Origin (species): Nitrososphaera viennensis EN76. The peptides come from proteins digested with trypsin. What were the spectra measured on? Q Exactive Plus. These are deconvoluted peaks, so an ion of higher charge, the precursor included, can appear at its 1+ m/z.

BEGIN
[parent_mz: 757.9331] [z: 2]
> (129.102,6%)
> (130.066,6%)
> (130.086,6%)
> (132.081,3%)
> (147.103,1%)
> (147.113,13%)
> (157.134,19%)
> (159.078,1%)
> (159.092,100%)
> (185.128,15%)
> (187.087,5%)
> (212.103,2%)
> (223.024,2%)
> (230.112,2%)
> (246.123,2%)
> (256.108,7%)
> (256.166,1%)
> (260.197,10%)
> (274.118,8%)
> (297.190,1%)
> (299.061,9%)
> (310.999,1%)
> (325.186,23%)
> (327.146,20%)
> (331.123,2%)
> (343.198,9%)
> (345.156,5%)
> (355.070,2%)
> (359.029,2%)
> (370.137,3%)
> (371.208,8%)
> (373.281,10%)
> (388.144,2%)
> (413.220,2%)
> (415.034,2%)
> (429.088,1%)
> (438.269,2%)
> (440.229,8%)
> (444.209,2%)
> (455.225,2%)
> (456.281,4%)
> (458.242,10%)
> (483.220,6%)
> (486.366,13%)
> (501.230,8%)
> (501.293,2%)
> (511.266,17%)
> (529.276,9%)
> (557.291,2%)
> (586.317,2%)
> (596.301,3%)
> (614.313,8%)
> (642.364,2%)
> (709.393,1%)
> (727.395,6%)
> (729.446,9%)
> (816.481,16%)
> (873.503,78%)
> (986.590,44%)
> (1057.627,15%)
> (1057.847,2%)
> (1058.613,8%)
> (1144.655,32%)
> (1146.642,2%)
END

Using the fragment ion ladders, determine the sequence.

The precursor appears at m/z 757.9331 with charge 2+; its neutral mass is 1513.852 Da.

y fragments, read from the C-terminus, starting with one water and one proton (19.018):
y1 147.113: +128.095 = K
y2 260.197: +113.084 = L/I
y3 373.281: +113.084 = L/I
y4 486.366: +113.085 = L/I
y(n) 729.446: +243.080 = a gap consistent with D + Q, or E + N
y(n) 816.481: +87.035 = S
y(n) 873.503: +57.022 = G
y(n) 986.590: +113.087 = L/I
y(n) 1057.627: +71.037 = A
y(n) 1144.655: +87.028 = S
Beyond the last y ion, up to the whole peptide (MH+): 370.20 = a gap, not read here

b ions: N-terminus first, starting mass one proton (1.007):
b2 185.128: +184.121 = a gap consistent with A + L/I
b3 371.208: +186.080 = W
b4 458.242: +87.034 = S
b5 529.276: +71.034 = A
b6 642.364: +113.088 = L/I

From these steps alone: [gap 184.121]WSALGS[gap 243.080]LLLK. L stands for leucine or isoleucine, which have the same mass.

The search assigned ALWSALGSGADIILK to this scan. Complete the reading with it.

184.121: AL, 184.121 by calculation
243.080: GAD, 243.086 by calculation
Total: 1513.850 Da calculated, 1513.852 Da from the precursor.

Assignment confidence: 99%
Fragment assignments: 129.102 (y1-H2O), 130.086 (y1-NH3), 147.113 (y1), 157.134 (a2), 159.092 (W immonium), 185.128 (b2), 246.123 (internal WS-CO), 256.108 (internal WS-H2O), 260.197 (y2), 274.118 (internal WS), 327.146 (internal WSA-H2O), 331.123 (internal SGAD), 345.156 (internal WSA), 371.208 (b3), 373.281 (y3), 440.229 (b4-H2O), 458.242 (b4), 486.366 (y4), 511.266 (b5-H2O), 529.276 (b5), 642.364 (b6), 729.446 (y7), 816.481 (y8), 873.503 (y9), 986.590 (y10), 1057.627 (y11), 1144.655 (y12)